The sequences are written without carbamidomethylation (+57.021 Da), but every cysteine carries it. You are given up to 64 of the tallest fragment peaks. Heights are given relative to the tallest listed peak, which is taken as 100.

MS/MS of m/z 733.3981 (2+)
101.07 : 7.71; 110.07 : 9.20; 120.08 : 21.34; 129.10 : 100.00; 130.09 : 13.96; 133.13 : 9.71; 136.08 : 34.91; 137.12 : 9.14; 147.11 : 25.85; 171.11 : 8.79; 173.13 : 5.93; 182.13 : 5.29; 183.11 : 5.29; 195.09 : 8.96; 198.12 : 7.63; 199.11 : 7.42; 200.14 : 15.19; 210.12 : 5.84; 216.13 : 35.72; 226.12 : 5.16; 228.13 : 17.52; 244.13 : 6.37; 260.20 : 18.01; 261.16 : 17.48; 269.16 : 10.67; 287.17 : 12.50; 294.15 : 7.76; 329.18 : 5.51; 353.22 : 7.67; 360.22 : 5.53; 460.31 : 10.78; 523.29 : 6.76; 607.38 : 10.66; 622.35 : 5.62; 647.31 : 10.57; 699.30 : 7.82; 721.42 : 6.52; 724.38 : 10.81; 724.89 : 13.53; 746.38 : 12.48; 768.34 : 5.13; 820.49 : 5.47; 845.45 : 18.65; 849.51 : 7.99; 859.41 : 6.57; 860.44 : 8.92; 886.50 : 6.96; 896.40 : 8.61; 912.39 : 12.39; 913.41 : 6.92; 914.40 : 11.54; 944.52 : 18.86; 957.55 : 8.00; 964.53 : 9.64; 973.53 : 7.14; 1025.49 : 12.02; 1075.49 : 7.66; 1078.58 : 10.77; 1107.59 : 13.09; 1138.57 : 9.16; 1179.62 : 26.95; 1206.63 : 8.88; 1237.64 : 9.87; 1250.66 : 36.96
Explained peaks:
147.11 → y1 +K
260.20 → y2 +L
460.31 → y4 +SI
607.38 → y5 +F
849.51 → y7 +EI
964.53 → y8 +D
1078.58 → y9 +N
1179.62 → y10 +T
1250.66 → y11 +A
216.13 → b2 +SK
287.17 → b3 +A
859.41 → b8
129.10 → y1-H2O
130.09 → y1-NH3
198.12 → b2-H2O
199.11 → b2-NH3
269.16 → b3-H2O
724.38 → precursor-H2O++
724.89 → precursor-NH3++
120.08 → imm(F)
Rank 1: SKATNDEIFSILK
ID confidence: 0.99
Modifications: none
Elemental formula: C65H108N16O22
Error: -0.5 ppm
Explained intensity: 48%
Cleavages seen: 9 of 12
Order not shown by the fragments: S1-K2, E7-I8, S10-I11

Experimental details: Sample: Homo sapiens. Recorded for this sample: extract: whole proteome; method: triplex SILAC (light/medium/heavy), basic reversed-phase fractionation, Q Exactive; silac mix: light lenalidomide 1 uM, medium lenalidomide 10 uM, heavy DMSO; fraction: 10. Peptides were produced with trypsin as the protease. The method of fragmentation was HCD.